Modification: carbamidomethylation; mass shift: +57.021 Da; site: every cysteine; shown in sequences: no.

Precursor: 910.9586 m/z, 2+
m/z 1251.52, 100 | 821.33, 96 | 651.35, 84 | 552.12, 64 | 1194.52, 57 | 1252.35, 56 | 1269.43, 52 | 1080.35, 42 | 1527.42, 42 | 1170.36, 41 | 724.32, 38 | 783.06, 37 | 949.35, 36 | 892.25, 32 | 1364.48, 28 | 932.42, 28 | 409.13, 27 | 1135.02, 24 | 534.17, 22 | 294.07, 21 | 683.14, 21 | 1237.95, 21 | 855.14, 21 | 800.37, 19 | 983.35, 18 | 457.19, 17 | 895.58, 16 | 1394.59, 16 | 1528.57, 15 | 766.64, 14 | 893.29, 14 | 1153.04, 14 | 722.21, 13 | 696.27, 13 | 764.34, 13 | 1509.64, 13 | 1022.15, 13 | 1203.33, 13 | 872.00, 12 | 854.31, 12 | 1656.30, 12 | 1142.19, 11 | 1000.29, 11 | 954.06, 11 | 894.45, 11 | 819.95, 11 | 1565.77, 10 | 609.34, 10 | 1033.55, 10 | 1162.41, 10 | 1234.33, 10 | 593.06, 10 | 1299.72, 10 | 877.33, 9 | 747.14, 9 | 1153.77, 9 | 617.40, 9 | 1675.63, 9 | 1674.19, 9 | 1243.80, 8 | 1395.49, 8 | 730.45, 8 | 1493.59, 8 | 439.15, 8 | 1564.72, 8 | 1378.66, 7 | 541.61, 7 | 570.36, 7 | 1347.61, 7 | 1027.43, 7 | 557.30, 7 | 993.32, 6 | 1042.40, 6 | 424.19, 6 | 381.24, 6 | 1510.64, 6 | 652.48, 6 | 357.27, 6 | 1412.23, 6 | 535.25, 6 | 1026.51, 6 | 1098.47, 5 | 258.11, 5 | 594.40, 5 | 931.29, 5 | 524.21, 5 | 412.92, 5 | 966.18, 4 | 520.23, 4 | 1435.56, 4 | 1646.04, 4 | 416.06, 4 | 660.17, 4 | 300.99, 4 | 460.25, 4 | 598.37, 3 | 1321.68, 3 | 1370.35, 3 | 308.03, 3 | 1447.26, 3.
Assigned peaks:
294.07  y2
409.13  y3
552.12  y4
651.35  y5
764.34  y6
821.33  y7
949.35  y8
1080.35  y9
1194.52  y10
1251.52  y11
1364.48  y12
1493.59  y13
1564.72  y14
783.06  y14²⁺
457.19  b4
570.36  b5
1000.29  b9
1170.36  b11
1269.43  b12
1527.42  b14
534.17  y4-H2O
931.29  y8-H2O
932.42  y8-NH3
1347.61  y12-NH3
439.15  b4-H2O
609.34  b6-H2O
724.32  b7-NH3
855.14  b8-NH3
983.35  b9-NH3
1394.59  b13-H2O
1509.64  b14-H2O
747.14  y13²⁺ or y6-NH3
854.31  b8-H2O or y15²⁺
652.48  y5 isotope
1252.35  y11 isotope
1528.57  b14 isotope
Plausible peptides: {"LE(+14.02)AELGNMQGLVE(+14.02)DFK": "fairly confident"}
Modified residues: methylation on E2 and methylation on E13; Monoisotopic mass: 1819.9026 Da; Error: +0.0 ppm; Bonds covered: 13 of 15; Protein match: Keratin, type II cytoskeletal 8 (KRT8, P05787); Location: 161-176

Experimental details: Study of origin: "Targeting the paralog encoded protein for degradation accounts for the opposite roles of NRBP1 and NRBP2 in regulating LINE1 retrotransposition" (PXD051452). The sample material stems from Homo sapiens. Recorded for this sample: strain: MCF-7; material: cells; extract: immunoprecipitate, in-gel trypsin digest. Digestion: trypsin. Fragment tolerance: 0.5 m/z.